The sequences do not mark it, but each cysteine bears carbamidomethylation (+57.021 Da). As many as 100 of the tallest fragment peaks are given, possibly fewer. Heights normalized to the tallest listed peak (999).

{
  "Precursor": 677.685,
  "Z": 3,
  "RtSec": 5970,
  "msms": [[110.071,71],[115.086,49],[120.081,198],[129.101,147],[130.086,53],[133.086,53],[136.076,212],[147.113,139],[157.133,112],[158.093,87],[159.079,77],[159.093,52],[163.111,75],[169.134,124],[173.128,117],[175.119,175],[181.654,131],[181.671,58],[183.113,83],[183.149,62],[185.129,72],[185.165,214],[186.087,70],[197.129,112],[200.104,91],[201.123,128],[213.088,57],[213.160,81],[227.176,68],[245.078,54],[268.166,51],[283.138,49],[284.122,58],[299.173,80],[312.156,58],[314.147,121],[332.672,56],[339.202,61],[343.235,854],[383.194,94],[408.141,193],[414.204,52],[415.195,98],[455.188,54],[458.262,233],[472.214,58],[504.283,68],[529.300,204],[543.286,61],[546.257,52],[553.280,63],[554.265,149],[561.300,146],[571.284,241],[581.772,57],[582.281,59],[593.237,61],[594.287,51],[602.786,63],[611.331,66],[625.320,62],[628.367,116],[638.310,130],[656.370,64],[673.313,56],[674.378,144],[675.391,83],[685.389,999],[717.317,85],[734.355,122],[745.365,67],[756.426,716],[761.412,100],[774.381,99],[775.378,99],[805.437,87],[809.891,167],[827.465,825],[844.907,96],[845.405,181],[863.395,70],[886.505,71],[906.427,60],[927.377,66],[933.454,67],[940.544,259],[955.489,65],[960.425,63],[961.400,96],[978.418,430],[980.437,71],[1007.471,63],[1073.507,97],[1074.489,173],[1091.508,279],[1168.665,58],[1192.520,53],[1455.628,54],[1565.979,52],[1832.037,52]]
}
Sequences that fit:
* NAQTGVYEDLLAAGVADPVK - 0.99
Mods: none
Formula: C89H143N23O31
Species: Mycobacterium tuberculosis
Specificity: one end was not made by the enzyme
Identified fragments: [(129.101, "y1-H2O"), (130.086, "y1-NH3"), (136.076, "Y immonium"), (147.113, "y1"), (157.133, "LA-CO internal"), (158.093, "a2"), (169.134, "PV-CO internal"), (185.129, "LA internal"), (186.087, "b2"), (197.129, "PV internal"), (200.104, "AQ internal"), (213.088, "DP internal"), (227.176, "LL internal"), (245.078, "ED internal"), (299.173, "AAGV internal"), (312.156, "DPV internal"), (314.147, "b3"), (343.235, "y3"), (383.194, "VADP internal"), (408.141, "YED internal"), (415.195, "b4"), (455.188, "b5-NH3"), (458.262, "y4"), (472.214, "b5"), (529.300, "y5"), (543.286, "a6"), (553.280, "b6-H2O"), (571.284, "b6"), (628.367, "y6"), (685.389, "y7"), (717.317, "b7-NH3"), (734.355, "b7"), (756.426, "y8"), (827.465, "y9"), (863.395, "b8"), (940.544, "y10"), (961.400, "b9-NH3"), (978.418, "b9"), (1091.508, "b10"), (1168.665, "y12")]

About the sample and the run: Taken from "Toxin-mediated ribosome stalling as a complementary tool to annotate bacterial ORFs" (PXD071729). Derived from Mycobacterium tuberculosis H37Rv. Cultures induced with anhydrotetracycline 36 h, labelled with azidohomoalanine 12 h; newly synthesized proteins captured on alkyne click-chemistry resin, on-column trypsin digestion; label-free LC-MS/MS on Orbitrap Eclipse. Proteolytic enzyme: trypsin. Instrument = Orbitrap Eclipse.